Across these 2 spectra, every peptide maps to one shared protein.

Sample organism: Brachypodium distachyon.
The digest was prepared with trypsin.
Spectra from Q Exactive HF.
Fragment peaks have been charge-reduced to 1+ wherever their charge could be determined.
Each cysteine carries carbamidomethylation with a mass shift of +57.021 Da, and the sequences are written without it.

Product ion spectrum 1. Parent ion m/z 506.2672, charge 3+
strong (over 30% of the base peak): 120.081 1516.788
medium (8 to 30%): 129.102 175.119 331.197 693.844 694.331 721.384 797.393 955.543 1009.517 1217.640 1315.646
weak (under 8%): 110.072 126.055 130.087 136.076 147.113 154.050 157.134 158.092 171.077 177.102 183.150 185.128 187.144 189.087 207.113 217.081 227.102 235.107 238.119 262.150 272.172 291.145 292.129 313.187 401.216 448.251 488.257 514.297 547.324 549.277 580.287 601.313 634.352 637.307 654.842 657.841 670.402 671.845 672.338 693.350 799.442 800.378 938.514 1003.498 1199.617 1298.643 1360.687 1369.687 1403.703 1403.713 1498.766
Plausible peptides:
1. IAN(+0.98)FDRERIPER, 0.98
Fragment matches: 120.081: imm(F) | 157.134: a2 | 158.092: y1-NH3 | 175.119: y1 | 185.128: b2 | 401.216: y3 | 514.297: y4 | 670.402: y5 | 671.845: b11(2+) | 693.350: y11-H2O(2+) | 693.844: y11-NH3(2+) | 799.442: y6 | 938.514: y7-NH3 | 955.543: y7 | 1003.498: b8 | 1199.617: y9-H2O | 1217.640: y9 | 1315.646: y10-NH3 | 1403.703: y11 | 1516.788: precursor

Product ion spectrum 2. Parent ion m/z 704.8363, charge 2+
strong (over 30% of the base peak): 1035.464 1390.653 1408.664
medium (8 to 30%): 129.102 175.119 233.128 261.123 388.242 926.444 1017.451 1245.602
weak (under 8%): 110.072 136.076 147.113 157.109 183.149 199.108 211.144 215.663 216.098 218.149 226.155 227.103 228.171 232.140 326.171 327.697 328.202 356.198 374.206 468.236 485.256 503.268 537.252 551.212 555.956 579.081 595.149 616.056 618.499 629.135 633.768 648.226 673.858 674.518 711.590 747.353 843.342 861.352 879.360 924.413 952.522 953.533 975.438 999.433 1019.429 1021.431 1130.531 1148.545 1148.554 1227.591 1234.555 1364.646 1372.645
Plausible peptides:
1. YPIPSSTCN(+0.98)GRR, 0.95
Fragment matches: 136.076: imm(Y) | 157.109: y1-H2O | 175.119: y1 | 183.149: PI-CO internal | 211.144: PI internal | 233.128: a2 | 261.123: b2 | 356.198: b3-H2O | 374.206: b3 | 388.242: y3 | 485.256: y4-H2O | 503.268: y4 | 648.226: PSSTCN(+0.98) internal | 1017.451: y9-H2O | 1021.431: b9 | 1035.464: y9 | 1130.531: y10-H2O | 1148.545: y10 | 1227.591: y11-H2O | 1234.555: b11 | 1245.602: y11 | 1408.664: precursor

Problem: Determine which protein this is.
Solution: Catalase (LOC100826491, I1HA44).

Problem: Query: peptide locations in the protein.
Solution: IANFDRERIPER (51-62), YPIPSSTCNGRR (406-417).

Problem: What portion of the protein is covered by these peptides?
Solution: 5% coverage, from 24 of 492 residues.